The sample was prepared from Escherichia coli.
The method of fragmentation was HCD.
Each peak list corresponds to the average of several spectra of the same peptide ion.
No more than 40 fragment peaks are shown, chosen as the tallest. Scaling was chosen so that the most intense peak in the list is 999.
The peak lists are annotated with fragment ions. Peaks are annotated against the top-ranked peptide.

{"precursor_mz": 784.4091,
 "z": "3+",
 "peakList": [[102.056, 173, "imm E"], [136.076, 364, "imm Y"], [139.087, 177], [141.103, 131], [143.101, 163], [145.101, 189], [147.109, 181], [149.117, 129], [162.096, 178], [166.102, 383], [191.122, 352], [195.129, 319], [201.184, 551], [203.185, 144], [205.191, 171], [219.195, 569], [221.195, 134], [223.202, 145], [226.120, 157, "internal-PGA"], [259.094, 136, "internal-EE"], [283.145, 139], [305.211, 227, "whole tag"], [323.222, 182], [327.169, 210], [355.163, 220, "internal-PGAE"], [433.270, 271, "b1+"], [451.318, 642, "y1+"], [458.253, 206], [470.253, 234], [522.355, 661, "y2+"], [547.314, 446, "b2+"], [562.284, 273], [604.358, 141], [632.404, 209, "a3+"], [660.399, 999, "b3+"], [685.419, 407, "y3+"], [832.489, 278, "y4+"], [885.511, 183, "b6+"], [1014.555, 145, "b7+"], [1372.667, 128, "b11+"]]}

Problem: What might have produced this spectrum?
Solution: [iTRAQ8plex]-QNLPGAEEGDGFFYAK[iTRAQ8plex]
Confidence in the match: 99%

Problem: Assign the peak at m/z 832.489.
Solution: m/z 832.489 is assigned as y4+, that is, the last 4 residues (FYAK), charge 1+.

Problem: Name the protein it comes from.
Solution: Ribosomal RNA small subunit methyltransferase B (rsmB, P36929), residues 410 to 425.

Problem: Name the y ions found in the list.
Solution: y1, y2, y3 and y4.